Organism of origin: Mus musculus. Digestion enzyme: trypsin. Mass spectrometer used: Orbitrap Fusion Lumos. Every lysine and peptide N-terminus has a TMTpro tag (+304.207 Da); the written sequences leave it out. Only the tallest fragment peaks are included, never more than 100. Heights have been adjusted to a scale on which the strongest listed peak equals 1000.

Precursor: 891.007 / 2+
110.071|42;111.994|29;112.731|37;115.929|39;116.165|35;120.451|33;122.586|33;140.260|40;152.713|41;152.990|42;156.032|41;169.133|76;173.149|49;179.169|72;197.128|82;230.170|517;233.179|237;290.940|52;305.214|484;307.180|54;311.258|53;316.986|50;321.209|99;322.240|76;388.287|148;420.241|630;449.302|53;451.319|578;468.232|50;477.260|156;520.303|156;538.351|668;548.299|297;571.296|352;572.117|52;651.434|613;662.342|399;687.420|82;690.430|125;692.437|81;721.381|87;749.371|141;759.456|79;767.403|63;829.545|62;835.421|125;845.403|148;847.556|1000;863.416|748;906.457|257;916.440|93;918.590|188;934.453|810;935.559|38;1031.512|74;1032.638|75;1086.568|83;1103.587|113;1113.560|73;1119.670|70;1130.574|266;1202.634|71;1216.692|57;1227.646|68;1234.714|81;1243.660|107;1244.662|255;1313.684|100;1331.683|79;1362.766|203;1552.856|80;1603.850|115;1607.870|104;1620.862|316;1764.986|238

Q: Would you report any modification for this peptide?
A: No, none to report.

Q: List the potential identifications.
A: DGANSNAPVLSK
How sure: 0.99

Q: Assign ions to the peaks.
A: 169.13 -> int PV-28, 197.13 -> int PV, 305.21 -> cleaved tag, 420.24 -> b1, 451.32 -> y1, 477.26 -> b2, 520.30 -> a3, 538.35 -> y2, 548.30 -> b3, 651.43 -> y3, 662.34 -> b4, 721.38 -> a5, 749.37 -> b5, 829.55 -> y5-18, 835.42 -> a6, 845.40 -> b6-18, 847.56 -> y5, 863.42 -> b6, 906.46 -> a7, 916.44 -> b7-18, 918.59 -> y6, 934.45 -> b7, 1031.51 -> b8, 1032.64 -> y7, 1119.67 -> y8, 1130.57 -> b9, 1216.69 -> y9-17, 1243.66 -> b10

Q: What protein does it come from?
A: Cubilin (Cubn, Q9JLB4), residues 2284 to 2295.

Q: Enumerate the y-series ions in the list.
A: y1, y2, y3, y5, y6, y7 and y8.